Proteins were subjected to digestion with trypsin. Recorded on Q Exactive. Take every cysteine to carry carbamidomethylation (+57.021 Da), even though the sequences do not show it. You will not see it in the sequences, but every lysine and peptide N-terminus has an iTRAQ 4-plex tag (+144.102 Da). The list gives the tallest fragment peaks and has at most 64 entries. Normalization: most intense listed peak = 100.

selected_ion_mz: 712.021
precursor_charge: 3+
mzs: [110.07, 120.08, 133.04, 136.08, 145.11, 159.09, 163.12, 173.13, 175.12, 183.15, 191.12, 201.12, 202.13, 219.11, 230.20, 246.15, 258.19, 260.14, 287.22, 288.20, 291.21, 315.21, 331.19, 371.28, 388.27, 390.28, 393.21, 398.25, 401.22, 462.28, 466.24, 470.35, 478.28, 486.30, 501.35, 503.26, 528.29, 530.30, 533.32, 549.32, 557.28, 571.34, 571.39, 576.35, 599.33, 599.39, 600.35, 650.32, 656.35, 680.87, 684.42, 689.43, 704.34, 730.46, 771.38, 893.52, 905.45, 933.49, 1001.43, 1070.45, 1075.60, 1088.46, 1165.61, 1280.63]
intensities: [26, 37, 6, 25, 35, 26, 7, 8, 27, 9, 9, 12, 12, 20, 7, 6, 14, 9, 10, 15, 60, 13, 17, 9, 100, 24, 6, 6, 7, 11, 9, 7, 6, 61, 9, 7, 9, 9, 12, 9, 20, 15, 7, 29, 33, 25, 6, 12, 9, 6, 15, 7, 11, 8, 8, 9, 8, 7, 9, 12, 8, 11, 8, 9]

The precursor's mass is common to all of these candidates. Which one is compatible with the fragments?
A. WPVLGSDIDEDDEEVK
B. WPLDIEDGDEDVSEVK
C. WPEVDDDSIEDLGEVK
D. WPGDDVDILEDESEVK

Pick C, WPEVDDDSIEDLGEVK.

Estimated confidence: 99%
What each peak is: y1 = 291.21; y2 = 390.28; y4 = 576.35; y5 = 689.43; y7 = 933.49; b1 = 331.19; b3 = 557.28; b4 = 656.35; b5 = 771.38; b7 = 1001.43; b8 = 1088.46; b8-18 = 1070.45; imm. W = 159.09; whole tag = 145.11